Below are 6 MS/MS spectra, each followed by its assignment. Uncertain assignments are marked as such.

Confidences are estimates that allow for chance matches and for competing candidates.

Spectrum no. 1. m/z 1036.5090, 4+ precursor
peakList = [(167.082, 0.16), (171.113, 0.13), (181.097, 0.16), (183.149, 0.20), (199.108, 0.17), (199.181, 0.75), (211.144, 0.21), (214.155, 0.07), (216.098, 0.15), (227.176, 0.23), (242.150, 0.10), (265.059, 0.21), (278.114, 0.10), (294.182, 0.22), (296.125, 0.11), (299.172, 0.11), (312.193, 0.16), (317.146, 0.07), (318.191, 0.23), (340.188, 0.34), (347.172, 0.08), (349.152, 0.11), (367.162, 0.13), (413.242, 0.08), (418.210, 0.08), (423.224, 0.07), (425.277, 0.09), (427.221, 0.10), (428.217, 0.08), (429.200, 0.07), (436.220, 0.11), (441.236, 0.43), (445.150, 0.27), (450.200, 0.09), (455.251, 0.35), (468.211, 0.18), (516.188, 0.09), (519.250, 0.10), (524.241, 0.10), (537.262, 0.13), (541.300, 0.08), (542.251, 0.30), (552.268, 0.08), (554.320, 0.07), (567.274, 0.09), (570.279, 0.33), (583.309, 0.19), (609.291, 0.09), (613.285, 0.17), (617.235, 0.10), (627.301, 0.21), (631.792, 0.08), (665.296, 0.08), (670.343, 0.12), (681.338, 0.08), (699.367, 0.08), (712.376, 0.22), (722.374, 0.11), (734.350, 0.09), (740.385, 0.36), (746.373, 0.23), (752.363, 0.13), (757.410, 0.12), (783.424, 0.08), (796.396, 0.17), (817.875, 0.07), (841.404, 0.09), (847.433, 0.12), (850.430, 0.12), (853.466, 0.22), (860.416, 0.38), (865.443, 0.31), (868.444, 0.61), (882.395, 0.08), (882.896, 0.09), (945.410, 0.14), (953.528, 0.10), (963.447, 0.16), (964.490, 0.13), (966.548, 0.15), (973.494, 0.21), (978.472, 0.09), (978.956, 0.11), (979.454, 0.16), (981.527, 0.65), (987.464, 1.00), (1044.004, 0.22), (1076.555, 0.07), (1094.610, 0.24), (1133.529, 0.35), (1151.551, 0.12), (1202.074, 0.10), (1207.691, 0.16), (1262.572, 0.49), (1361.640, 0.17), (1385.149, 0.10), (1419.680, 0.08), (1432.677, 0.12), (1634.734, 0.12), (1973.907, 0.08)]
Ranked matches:
#1 IIPTLEEGLQLPS(ph)PTATSQLPLESDAVEC(cam)LNYQHYK(+8) (90%)
#2 IIPTLEEGLQLPSPT(ph)ATSQLPLESDAVEC(cam)LNYQHYK(+8) (5%)
The doubt is over which residue is modified.
Elemental formula: C174[13C]6H285N42[15N]2O63PS | Cleavages seen: 22 of 35
What each peak is (top candidate): 318.19 -> y2 +YK(+8); 455.25 -> y3 +H; 583.31 -> y4 +Q; 746.37 -> y5 +Y; 860.42 -> y6 +N; 973.49 -> y7 +L; 1133.53 -> y8 +C(cam); 567.27 -> y8++; 1262.57 -> y9 +E; 631.79 -> y9++; 1361.64 -> y10 +V; 1432.68 -> y11 +A; 1634.73 -> y13 +SD; 817.88 -> y13++; 882.40 -> y14++ +E; 1973.91 -> y16 +PL; 987.46 -> y16++; 1044.00 -> y17++ +L; 1151.55 -> y19++ +SQ; 1202.07 -> y20++ +T; 979.45 -> y25+++; 227.18 -> b2 +II; 425.28 -> b4 +PT; 853.47 -> b8; 966.55 -> b9 +L; 1094.61 -> b10 +Q; 1207.69 -> b11 +L; 978.96 -> y16-NH3++; 1419.68 -> y25-H3PO4++; 199.18 -> a2; 294.18 -> internal-IPT-H2O; 299.17 -> internal-GLQ; 312.19 -> internal-IPT; 317.15 -> internal-TSQ; 340.19 -> internal-PLE; 427.22 -> internal-PLES; 428.22 -> internal-EGLQ; 429.20 -> internal-LEEG; 441.24 -> internal-PTLE; 519.25 -> internal-LNYQ; 542.25 -> internal-PLESD; 570.28 -> internal-PTLEE; 613.29 -> internal-PLESDA; 627.30 -> internal-PTLEEG; 882.90 -> y14++ 13C

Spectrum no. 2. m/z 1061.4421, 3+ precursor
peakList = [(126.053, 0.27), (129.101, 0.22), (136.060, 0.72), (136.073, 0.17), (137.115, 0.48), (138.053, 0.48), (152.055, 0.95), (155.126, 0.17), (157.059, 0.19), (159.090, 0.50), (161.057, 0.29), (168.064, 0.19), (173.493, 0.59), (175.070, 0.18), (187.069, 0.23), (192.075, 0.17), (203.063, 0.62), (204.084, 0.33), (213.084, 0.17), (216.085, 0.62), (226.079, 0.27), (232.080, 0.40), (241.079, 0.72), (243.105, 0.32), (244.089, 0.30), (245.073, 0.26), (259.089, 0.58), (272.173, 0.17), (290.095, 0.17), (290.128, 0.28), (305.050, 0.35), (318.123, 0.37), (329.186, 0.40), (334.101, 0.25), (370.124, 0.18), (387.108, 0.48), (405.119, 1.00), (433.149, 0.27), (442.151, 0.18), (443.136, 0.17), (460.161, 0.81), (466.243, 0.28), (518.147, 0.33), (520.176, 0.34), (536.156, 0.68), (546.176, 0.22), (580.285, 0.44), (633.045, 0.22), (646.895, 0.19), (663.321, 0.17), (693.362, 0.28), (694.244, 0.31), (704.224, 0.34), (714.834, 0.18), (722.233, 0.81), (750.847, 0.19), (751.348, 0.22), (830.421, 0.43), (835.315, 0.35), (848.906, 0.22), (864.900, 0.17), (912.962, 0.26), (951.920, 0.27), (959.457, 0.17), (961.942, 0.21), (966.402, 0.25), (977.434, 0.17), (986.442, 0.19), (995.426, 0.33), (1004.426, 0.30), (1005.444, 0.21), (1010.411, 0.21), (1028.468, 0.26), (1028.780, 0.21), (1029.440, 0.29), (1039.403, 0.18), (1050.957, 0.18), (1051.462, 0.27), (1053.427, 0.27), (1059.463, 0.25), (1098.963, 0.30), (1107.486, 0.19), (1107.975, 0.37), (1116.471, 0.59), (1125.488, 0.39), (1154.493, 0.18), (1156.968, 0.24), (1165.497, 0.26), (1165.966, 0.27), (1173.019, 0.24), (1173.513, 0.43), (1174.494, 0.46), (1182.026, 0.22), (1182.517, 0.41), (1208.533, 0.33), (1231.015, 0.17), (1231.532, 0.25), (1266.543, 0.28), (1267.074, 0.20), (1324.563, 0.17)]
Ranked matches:
#1 SDSDMWINQSSSLDSSTS(ph)SQEHLNHSSK(+8) (25%)
#2 SDSDMWINQSSSLDSSTSS(ph)QEHLNHSSK(+8) (20%)
#3 SDSDMWINQSSSLDSS(ph)TSSQEHLNHSSK(+8) (15%)
#4 SDSDMWINQSSSLDS(ph)STSSQEHLNHSSK(+8) (15%)
The doubt is over which residue is modified.
What each peak is (top candidate): 155.13 -> y1 +K(+8); 329.19 -> y3 +SS; 466.24 -> y4 +H; 580.29 -> y5 +N; 693.36 -> y6 +L; 830.42 -> y7 +H; 959.46 -> y8 +E; 966.40 -> y17++; 1053.43 -> y19++ +SS; 1174.49 -> y21++ +NQ; 1231.02 -> y22++ +I; 203.06 -> b2 +SD; 290.10 -> b3 +S; 405.12 -> b4 +D; 536.16 -> b5 +M; 722.23 -> b6 +W; 835.32 -> b7 +I; 137.12 -> y1-H2O; 1125.49 -> y21-H3PO4++; 1165.97 -> y21-NH3++; 1182.03 -> y22-H3PO4++; 387.11 -> b4-H2O; 518.15 -> b5-H2O; 704.22 -> b6-H2O; 175.07 -> a2; 694.24 -> a6; 1028.78 -> prec-H3PO4+++; 334.10 -> internal-SDM; 433.15 -> internal-DMW; 520.18 -> internal-SDMW; 159.09 -> immonium W; 1182.52 -> y22-H3PO4++ 13C; 1231.53 -> y22++ 13C

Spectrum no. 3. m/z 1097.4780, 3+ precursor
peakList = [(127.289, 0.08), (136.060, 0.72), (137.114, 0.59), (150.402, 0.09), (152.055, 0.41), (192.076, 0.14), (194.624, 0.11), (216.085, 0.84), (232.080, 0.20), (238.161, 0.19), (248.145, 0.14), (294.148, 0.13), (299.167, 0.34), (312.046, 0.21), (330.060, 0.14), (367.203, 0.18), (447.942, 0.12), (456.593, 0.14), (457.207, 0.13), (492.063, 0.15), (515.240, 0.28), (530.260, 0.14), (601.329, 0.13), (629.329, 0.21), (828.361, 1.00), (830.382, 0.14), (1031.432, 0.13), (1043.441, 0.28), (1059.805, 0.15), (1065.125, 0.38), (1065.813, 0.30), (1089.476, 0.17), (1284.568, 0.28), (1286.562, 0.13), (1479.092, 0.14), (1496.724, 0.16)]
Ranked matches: not identified

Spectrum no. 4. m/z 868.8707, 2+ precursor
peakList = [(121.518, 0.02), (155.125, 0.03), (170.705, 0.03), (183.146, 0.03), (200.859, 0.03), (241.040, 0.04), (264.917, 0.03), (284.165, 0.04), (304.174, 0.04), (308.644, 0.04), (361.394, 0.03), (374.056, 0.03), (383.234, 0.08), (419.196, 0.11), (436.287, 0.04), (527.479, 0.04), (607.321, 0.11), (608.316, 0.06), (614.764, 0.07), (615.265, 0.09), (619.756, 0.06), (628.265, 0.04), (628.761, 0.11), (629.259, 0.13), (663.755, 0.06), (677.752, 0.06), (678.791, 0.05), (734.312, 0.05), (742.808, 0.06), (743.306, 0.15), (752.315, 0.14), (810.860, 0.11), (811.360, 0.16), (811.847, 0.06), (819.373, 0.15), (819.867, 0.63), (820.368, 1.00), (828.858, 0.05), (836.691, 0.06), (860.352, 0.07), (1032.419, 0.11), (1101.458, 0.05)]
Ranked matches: no peptide assigned

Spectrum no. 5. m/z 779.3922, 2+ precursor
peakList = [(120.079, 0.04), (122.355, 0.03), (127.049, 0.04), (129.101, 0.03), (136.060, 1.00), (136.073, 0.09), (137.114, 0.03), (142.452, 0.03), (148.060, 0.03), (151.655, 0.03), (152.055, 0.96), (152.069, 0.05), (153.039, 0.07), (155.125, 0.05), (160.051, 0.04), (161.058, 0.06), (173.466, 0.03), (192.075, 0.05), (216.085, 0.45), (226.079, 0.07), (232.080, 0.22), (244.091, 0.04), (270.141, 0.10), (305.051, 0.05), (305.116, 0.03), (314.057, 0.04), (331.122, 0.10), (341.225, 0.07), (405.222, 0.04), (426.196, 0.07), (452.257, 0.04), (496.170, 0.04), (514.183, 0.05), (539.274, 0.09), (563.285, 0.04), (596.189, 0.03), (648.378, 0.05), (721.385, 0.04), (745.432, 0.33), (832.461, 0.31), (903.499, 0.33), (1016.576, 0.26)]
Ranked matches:
#1 S(ph)SSSLLASPGHISVK(+8) (55%)
#2 SSSS(ph)LLASPGHISVK(+8) (20%)
#3 SSS(ph)SLLASPGHISVK(+8) (15%)
#4 SS(ph)SSLLASPGHISVK(+8) (10%)
The doubt is over which residue is modified.
What each peak is (top candidate): 155.13 -> y1 +K(+8); 341.23 -> y3 +SV; 648.38 -> y6 +GHI; 745.43 -> y7 +P; 832.46 -> y8 +S; 903.50 -> y9 +A; 452.26 -> y9++; 1016.58 -> y10 +L; 137.11 -> y1-H2O; 244.09 -> b3-H3PO4; 331.12 -> b4-H3PO4; 405.22 -> internal-PGHI

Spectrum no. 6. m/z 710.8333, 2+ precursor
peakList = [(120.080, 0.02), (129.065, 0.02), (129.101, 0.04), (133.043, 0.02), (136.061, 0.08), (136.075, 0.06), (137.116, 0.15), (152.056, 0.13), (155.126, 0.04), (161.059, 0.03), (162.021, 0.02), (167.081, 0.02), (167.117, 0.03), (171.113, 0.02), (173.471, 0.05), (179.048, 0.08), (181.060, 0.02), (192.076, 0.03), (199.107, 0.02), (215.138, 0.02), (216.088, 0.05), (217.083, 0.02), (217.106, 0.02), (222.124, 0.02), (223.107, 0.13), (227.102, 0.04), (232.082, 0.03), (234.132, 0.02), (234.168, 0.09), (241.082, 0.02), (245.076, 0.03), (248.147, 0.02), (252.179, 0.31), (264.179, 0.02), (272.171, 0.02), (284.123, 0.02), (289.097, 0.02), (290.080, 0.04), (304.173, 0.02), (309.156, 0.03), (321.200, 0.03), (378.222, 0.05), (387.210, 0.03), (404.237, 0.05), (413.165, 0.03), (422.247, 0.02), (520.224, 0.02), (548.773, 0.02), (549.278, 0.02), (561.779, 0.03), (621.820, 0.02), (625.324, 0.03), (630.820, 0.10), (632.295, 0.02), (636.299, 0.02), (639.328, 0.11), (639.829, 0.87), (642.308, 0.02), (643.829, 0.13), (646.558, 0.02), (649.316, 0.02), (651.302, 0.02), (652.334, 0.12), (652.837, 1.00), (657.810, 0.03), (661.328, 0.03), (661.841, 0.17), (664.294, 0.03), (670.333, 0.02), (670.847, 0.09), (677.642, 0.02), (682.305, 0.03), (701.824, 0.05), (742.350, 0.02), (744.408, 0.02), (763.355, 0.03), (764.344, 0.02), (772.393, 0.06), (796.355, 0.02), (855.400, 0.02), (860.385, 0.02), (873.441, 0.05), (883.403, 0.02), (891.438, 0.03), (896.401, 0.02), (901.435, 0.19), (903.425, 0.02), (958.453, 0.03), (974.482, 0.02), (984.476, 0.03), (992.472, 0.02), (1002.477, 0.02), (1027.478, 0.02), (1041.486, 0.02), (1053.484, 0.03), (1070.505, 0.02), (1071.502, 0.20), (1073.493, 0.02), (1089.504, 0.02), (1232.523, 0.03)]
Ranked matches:
#1 R(+10)GLNSSFETS(ph)PK(+8) (98%)
Elemental formula: C44[13C]12H92N11[15N]6O23P | Cleavages seen: 6 of 11
What each peak is: 155.13 -> y1 +K(+8); 252.18 -> y2 +P; 520.22 -> y4 +TS(ph); 625.32 -> b6; 772.39 -> b7 +F; 901.44 -> b8 +E; 1002.48 -> b9 +T; 137.12 -> y1-H2O; 234.17 -> y2-H2O; 321.20 -> y3-H3PO4; 422.25 -> y4-H3PO4; 984.48 -> b9-H2O; 1071.50 -> b10-H3PO4; 744.41 -> a7; 873.44 -> a8; 974.48 -> a9; 661.84 -> prec-H3PO4++; 701.82 -> prec-H2O++; 120.08 -> immonium F

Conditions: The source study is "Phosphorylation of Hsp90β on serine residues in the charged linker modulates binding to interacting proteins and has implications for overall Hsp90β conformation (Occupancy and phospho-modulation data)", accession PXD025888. Biological source: Homo sapiens. The measurements were made on Orbitrap Fusion.